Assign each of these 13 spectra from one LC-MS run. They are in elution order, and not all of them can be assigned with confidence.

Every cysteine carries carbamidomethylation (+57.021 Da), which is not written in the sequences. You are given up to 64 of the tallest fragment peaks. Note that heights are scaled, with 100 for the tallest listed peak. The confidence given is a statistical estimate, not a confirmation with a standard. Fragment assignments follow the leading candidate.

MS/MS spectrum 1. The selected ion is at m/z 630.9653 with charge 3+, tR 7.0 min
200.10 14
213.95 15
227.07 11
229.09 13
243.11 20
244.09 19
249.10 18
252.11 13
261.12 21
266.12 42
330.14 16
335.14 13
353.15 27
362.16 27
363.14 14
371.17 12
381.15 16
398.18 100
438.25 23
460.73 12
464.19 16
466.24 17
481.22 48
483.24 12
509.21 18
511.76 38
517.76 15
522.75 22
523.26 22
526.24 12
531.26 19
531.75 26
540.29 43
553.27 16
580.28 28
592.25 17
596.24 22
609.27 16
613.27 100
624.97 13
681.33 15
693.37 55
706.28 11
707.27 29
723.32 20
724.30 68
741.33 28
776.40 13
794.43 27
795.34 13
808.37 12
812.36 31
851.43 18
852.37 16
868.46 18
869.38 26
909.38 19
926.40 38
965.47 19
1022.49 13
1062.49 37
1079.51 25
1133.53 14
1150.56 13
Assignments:
200.10  internal AQ
229.09  internal GNG
243.11  y_2-H2O
244.09  y_2-NH3
252.11  internal NH
261.12  y_2
266.12  internal QH
330.14  internal TGNG
335.14  internal TNH-H2O
353.15  internal TNH
362.16  y_6-H2O²⁺
371.17  y_6²⁺
381.15  y_3-NH3
398.18  y_3
438.25  a_4
466.24  b_4
481.22  internal QSQH
483.24  b_9²⁺
509.21  y_4-NH3
511.76  b_10²⁺
523.26  b_5
526.24  y_4
531.26  b_11-H2O²⁺
531.75  b_11-NH3²⁺
596.24  y_5-NH3
613.27  y_5
624.97  p-H2O³⁺
693.37  b_6
723.32  y_6-H2O
724.30  y_6-NH3
741.33  y_6
776.40  b_7-H2O
794.43  b_7
795.34  y_7-NH3
812.36  y_7
851.43  b_8
852.37  y_8-NH3
869.38  y_8
909.38  y_9-NH3
926.40  y_9
965.47  b_9
1022.49  b_10
1062.49  b_11-NH3
1079.51  b_11
1133.53  b_12-NH3
1150.56  b_12
Interpretation: LTNHGK(ac)TGNGGAQSQHQN
Confidence in the match: confident
Lower-ranked matches: nothing close
Chemical formula: C75H119N29O29 | Error: +0.6 ppm | Protein's organism: Homo sapiens | Order not fixed by the main ion series: L1-H4, Q17-N18

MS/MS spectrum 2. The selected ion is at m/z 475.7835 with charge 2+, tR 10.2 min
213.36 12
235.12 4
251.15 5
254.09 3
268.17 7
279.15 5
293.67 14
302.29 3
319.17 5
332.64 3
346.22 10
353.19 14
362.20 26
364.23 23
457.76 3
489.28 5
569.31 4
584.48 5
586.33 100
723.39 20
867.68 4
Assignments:
235.12  internal HP
251.15  internal IH
268.17  internal PK(ac)
293.67  y_5²⁺
319.17  y_3
346.22  b_3-H2O
353.19  y_6-H2O²⁺
362.20  y_6²⁺
364.23  b_3
489.28  y_4
569.31  y_5-NH3
586.33  y_5
723.39  y_6
Interpretation: LIHPK(ac)SGR picked at isotope +1
Confidence in the match: confident
Lower-ranked matches: nothing close
Chemical formula: C42H72N14O11 | Protein's organism: Homo sapiens | Order not fixed by the main ion series: S6-R8

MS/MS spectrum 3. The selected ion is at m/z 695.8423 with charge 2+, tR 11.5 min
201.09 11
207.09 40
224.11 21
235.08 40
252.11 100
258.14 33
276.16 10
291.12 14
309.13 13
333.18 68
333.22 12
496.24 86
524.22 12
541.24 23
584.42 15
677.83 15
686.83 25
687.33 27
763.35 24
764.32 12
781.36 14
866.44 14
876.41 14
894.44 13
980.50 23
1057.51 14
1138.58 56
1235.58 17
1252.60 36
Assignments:
224.11  a_2
235.08  b_2-NH3
252.11  b_2
258.14  y_2-H2O
276.16  y_2
291.12  b_3-H2O
309.13  b_3
333.18  y_3
496.24  y_4
524.22  b_6
686.83  p-NH3²⁺
763.35  b_8-H2O
764.32  b_8-NH3
781.36  b_8
894.44  b_9
980.50  y_9
1057.51  b_10
1138.58  y_11
1235.58  y_12-NH3
1252.60  y_12
Interpretation: HNGTGGK(ac)SIYGEK picked at isotope +1
Confidence in the match: confident
Lower-ranked matches: nothing close
Chemical formula: C59H92N18O21 | Protein's organism: Homo sapiens | Order not fixed by the main ion series: K7-S8, E12-K13

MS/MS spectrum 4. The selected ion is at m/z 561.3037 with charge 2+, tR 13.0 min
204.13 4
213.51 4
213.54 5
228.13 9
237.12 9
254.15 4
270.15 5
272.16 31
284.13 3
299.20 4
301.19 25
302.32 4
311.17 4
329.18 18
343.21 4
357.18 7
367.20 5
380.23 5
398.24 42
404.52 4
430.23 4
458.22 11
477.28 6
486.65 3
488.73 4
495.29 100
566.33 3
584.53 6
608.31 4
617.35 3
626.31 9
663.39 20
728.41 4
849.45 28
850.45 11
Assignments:
204.13  y_2
228.13  internal K(ac)G
254.15  b_2-H2O
272.16  b_2
284.13  internal GEP
301.19  y_3
311.17  b_3-H2O
329.18  b_3
357.18  internal K(ac)GE
380.23  y_4-H2O
398.24  y_4
430.23  a_4
458.22  b_4
495.29  y_5
566.33  y_6
608.31  b_6-H2O
626.31  b_6
663.39  y_7
849.45  y_9
Interpretation: TK(ac)GEPAPPPGK picked at isotope +1
Confidence in the match: confident
Lower-ranked matches: nothing close
Chemical formula: C50H81N13O16 | Protein's organism: Homo sapiens | Order not fixed by the main ion series: T1-K2, G10-K11

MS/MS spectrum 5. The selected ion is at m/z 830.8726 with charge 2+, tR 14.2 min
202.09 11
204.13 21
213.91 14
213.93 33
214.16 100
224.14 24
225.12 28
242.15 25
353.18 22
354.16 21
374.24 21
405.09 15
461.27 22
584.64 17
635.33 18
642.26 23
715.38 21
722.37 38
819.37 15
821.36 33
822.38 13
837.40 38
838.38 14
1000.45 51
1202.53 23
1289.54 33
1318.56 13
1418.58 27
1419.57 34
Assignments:
204.13  y_2
214.16  a_2
224.14  b_2-H2O
225.12  b_2-NH3
242.15  b_2
353.18  b_3-H2O
354.16  b_3-NH3
374.24  y_3
461.27  y_4
635.33  y_6
642.26  b_6-H2O
722.37  y_7
819.37  y_8-H2O
821.36  p-H2O²⁺
837.40  y_8
1000.45  y_9
1202.53  y_11
1289.54  y_12
1418.58  y_13
Interpretation: QIESSDYDSSSSK(ac)GK picked at isotope +1
Confidence in the match: fairly confident
Lower-ranked matches: QIESSDYDSSSSKGK(ac) picked at isotope +1 - doubtful
Chemical formula: C67H106N18O31 | Protein's organism: Homo sapiens | Order not fixed by the main ion series: Q1-I2, S5-D6, G14-K15

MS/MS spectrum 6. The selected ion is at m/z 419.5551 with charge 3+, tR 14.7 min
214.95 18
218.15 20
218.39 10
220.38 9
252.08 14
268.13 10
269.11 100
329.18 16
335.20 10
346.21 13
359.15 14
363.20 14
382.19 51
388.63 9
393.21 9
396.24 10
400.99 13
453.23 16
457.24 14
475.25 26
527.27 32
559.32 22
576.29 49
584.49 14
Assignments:
218.15  y_2
269.11  b_2
329.18  y_3-NH3
346.21  y_3
359.15  internal TEQ
382.19  b_3
393.21  y_7-H2O²⁺
453.23  b_4
457.24  y_4-H2O
475.25  y_4
576.29  y_5
Interpretation: MHLAGK(ac)TEQAK picked at isotope +1
Confidence in the match: confident
Lower-ranked matches: nothing close
Chemical formula: C53H90N16O17S | Protein's organism: Homo sapiens | Order not fixed by the main ion series: M1-H2, G5-K6, A10-K11

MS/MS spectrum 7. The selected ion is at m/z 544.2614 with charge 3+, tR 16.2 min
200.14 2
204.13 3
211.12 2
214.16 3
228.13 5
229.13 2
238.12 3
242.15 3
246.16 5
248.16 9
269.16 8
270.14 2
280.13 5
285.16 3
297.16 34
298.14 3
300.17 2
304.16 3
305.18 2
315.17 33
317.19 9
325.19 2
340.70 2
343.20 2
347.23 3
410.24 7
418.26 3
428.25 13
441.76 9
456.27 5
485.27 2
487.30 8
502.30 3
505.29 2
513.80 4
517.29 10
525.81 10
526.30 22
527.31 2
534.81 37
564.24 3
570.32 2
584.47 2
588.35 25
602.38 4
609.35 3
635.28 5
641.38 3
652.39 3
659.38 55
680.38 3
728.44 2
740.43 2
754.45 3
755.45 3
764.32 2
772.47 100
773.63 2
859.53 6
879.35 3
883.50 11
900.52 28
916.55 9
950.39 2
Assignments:
211.12  b_2-NH3
304.16  y_2
305.18  b_6²⁺
340.70  b_7²⁺
564.24  y_4
609.35  b_6
635.28  y_5
680.38  b_7
764.32  y_6
879.35  y_7
950.39  y_8
Interpretation: ARPGGK(ac)AADEAMEER picked at isotope +1
Confidence in the match: fairly confident
Lower-ranked matches: nothing close
Chemical formula: C65H108N22O25S | Protein's organism: Homo sapiens | Order not fixed by the main ion series: A1-K6, M12-E13, E14-R15

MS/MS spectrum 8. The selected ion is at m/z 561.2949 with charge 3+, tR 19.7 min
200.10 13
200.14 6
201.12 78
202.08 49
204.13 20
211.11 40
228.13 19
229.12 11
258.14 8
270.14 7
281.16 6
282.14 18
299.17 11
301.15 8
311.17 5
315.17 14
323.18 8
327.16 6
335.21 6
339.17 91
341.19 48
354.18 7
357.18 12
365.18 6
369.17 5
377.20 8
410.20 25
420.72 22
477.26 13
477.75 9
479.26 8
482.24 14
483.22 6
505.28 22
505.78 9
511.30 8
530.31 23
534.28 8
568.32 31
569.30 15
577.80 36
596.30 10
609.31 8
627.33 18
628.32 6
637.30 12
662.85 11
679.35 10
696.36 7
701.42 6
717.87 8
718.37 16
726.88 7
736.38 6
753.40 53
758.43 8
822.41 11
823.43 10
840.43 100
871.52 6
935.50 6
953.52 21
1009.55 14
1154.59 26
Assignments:
200.10  internal QA
200.14  internal VQ-CO
201.12  a_2
202.08  internal SN
204.13  y_2
211.11  b_2-H2O
228.13  internal VQ
229.12  b_2
258.14  internal AVS
299.17  internal VQA
301.15  internal VSN
315.17  internal SNL
323.18  y_3-H2O
339.17  b_3-H2O
341.19  y_3
357.18  b_3
377.20  y_7²⁺
410.20  b_4-H2O
420.72  y_8²⁺
477.26  y_9²⁺
511.30  y_4
534.28  y_10²⁺
568.32  y_5
577.80  y_11²⁺
596.30  b_6-H2O
627.33  y_12²⁺
662.85  y_13²⁺
679.35  y_6-NH3
717.87  y_14-H2O²⁺
718.37  y_14-NH3²⁺
726.88  y_14²⁺
736.38  y_7-NH3
753.40  y_7
822.41  y_8-H2O
823.43  b_8-H2O
840.43  y_8
935.50  y_9-H2O
953.52  y_9
1154.59  y_11
Interpretation: EVQAVSNLSGQGK(ac)HGK picked at isotope +1
Confidence in the match: confident
Lower-ranked matches: nothing close
Chemical formula: C70H117N23O25 | Protein's organism: Homo sapiens | Order not fixed by the main ion series: E1-V2, G10-Q11, G15-K16

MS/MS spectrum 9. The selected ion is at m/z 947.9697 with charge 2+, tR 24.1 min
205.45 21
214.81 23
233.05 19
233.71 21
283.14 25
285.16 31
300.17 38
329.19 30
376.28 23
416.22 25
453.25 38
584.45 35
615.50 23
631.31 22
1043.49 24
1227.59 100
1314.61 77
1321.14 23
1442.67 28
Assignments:
283.14  b_3
329.19  y_3
416.22  y_4
453.25  b_4
631.31  y_6
1043.49  y_10
1227.59  y_12
1314.61  y_13
1442.67  y_14
Interpretation: PANK(ac)QSPSPSEVSQSPGR
Confidence in the match: fairly confident
Lower-ranked matches: nothing close
Chemical formula: C78H127N25O30 | Error: +3.6 ppm | Protein's organism: Homo sapiens | Order not fixed by the main ion series: P1-N3, P7-S8, P9-V12, S13-Q14, P16-R18

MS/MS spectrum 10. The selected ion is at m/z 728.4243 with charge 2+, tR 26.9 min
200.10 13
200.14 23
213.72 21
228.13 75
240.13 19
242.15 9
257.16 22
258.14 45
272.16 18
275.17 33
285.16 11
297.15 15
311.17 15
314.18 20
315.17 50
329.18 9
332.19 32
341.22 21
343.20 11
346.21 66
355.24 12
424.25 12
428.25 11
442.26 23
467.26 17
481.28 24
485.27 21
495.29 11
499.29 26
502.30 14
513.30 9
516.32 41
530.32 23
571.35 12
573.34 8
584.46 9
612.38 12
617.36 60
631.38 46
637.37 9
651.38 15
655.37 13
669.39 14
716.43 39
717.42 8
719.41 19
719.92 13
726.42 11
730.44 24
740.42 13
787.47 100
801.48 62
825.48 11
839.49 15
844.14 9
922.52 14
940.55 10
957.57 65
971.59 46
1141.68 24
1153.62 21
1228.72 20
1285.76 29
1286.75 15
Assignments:
240.13  b_3-H2O
242.15  internal VAA
258.14  b_3
311.17  b_4-H2O
329.18  b_4
341.22  internal VAAV
355.24  internal AVAL
428.25  b_5
442.26  internal LGAK(lac)
481.28  b_6-H2O
499.29  b_6
516.32  y_4
612.38  b_7
651.38  b_8-H2O
669.39  b_8
716.43  y_5
719.92  p-NH3²⁺
740.42  b_9
787.47  y_6
922.52  b_10-H2O
940.55  b_10
957.57  y_8
Interpretation: SVAAVALGAK(lac)VLER
Confidence in the match: fairly confident
Lower-ranked matches: nothing close
Chemical formula: C64H114N18O20 | Error: -8.0 ppm | Protein's organism: Homo sapiens | Order not fixed by the main ion series: S1-A3, V11-R14

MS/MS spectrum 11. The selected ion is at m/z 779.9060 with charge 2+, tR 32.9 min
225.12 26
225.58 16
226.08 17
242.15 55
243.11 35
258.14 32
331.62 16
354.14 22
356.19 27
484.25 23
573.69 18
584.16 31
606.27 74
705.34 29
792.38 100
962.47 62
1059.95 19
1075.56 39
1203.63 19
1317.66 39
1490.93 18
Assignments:
225.12  b_2-NH3
242.15  b_2
258.14  internal GLS
356.19  b_3
484.25  b_4
1075.56  y_9
1203.63  y_10
1317.66  y_11
Interpretation: LQNQNYK(lac)GHGLSK
Confidence in the match: doubtful
Lower-ranked matches: nothing close

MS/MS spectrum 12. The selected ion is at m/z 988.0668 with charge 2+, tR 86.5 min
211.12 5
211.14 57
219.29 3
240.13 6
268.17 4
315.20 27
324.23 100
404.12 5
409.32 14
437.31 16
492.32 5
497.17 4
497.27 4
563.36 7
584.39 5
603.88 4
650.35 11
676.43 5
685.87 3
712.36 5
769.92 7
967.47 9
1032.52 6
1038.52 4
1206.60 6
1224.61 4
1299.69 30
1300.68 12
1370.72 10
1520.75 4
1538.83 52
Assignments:
211.14  b_2
240.13  internal PAA
268.17  internal PK(ac)
315.20  y_3
324.23  b_3
409.32  a_4
437.31  b_4
497.27  internal PK(ac)TQ
650.35  y_12²⁺
676.43  b_7
685.87  y_13²⁺
712.36  internal PK(ac)TQTN
769.92  y_15²⁺
1032.52  y_10
1299.69  y_12
1370.72  y_13
1538.83  y_15
Interpretation: PLLLPAAPK(ac)TQTNSSVPAK
Confidence in the match: fairly confident
Lower-ranked matches: nothing close
Chemical formula: C89H151N23O27 | Error: +2.1 ppm | Protein's organism: Homo sapiens | Order not fixed by the main ion series: P1-L2, P5-A6, P8-K9, T10-V16, P17-K19

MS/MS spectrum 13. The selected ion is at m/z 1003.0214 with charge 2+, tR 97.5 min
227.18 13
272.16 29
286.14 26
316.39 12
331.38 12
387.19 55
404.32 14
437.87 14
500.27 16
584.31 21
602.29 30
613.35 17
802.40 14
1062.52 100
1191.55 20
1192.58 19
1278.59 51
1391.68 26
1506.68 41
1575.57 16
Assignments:
227.18  b_2
272.16  internal TK(ac)
286.14  internal K(ac)D
387.19  internal TK(ac)D
500.27  internal ITK(ac)D
602.29  y_4
613.35  b_5
802.40  y_6
1062.52  y_8
1191.55  y_9
1278.59  y_10
1391.68  y_11
1506.68  y_12
Interpretation: LITK(ac)DLSEPYSIYTYR picked at isotope +1
Confidence in the match: confident
Lower-ranked matches: nothing close
Chemical formula: C93H142N20O29 | Protein's organism: Homo sapiens | Order not fixed by the main ion series: T3-K4, P9-Y10, S11-I12, Y13-R16

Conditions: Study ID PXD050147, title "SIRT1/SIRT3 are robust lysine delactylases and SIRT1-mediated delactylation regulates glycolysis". The material is from Homo sapiens. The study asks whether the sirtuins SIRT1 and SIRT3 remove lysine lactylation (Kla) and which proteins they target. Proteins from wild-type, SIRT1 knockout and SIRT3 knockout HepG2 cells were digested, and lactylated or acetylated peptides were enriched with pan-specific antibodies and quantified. HepG2 cell lysates were digested in solution with trypsin. Peptides were enriched with pan anti-Kla or pan anti-Kac antibody beads in NETN buffer, eluted with 0.1% TFA, and analysed label-free on a Q Exactive HF. Recorded for this sample: strain: HepG2; material: cells; health: hepatoblastoma; genotype: wild type; extract: lysine acetylation peptide enrichment (pan anti-Kac). Digestion was done with trypsin. Instrument: Q Exactive HF; fragmentation: HCD.